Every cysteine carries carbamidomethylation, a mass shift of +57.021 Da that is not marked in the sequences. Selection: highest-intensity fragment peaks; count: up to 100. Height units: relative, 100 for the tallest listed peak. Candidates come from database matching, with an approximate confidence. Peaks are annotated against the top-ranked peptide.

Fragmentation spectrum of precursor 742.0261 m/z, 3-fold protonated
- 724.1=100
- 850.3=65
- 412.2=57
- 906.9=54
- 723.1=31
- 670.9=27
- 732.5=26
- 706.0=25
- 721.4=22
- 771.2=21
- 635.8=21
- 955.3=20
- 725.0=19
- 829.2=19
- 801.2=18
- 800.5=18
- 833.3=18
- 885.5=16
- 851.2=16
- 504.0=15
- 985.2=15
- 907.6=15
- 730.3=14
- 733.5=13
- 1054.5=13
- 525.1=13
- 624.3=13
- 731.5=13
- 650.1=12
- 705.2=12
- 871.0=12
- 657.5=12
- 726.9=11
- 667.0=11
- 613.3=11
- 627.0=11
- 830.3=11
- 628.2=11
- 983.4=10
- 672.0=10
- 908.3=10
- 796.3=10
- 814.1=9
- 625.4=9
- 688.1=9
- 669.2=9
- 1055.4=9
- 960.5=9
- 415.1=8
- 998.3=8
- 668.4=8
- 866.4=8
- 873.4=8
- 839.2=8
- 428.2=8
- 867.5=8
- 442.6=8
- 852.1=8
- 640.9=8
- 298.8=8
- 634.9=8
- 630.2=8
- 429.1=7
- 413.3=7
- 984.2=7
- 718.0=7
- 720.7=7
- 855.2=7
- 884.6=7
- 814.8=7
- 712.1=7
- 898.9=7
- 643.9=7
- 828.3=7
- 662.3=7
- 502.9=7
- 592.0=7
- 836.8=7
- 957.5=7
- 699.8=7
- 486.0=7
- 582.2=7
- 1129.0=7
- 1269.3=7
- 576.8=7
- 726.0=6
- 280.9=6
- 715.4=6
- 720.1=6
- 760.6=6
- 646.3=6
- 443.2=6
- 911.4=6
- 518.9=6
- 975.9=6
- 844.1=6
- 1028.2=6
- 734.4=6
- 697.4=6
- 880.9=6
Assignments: 412.2 [y4] | 525.1 [y5 +L] | 624.3 [y6 +V] | 771.2 [y7 +M(ox)] | 884.6 [y8 +I] | 1054.5 [y10 +VA] | 720.7 [y14 2+] | 669.2 [b5] | 855.2 [b7 +DA] | 1269.3 [b11] | 670.9 [b12 2+ +A] | 801.2 [b14 2+ +IM(ox)] | 850.3 [b15 2+ +V] | 906.9 [b16 2+ +L] | 866.4 [y8-H2O] | 504.0 [b4-H2O] | 955.3 [y9 or b17 2+] | 413.3 [y4 iso1] | 1055.4 [y10 iso1]
Possible peptides: {"YEDNFDANSNVAIM(ox)VLPAPK": "fairly confident"}
Error: +2.1 ppm | Share of listed intensity explained: 29% | Protein match: 23 kDa subunit of oxygen evolving system of photosystem II (KP509_04G078400, A0A8T2UUK2) | Observed mass: 2223.056 Da | Residues whose order the peaks leave open: Y1-F5, N8-N10, P17-K20

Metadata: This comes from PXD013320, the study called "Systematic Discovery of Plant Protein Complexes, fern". The material is from Ceratopteris richardii. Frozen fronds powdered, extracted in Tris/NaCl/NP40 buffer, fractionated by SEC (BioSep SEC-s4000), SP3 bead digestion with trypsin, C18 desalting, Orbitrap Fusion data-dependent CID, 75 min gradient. The sample: run type: fraction series; material: frond extract; extract: native extract, size exclusion chromatography. The peptides result from digestion with trypsin. Instrument: Orbitrap Fusion. Fragment masses are of low resolution, good to about 0.5 m/z.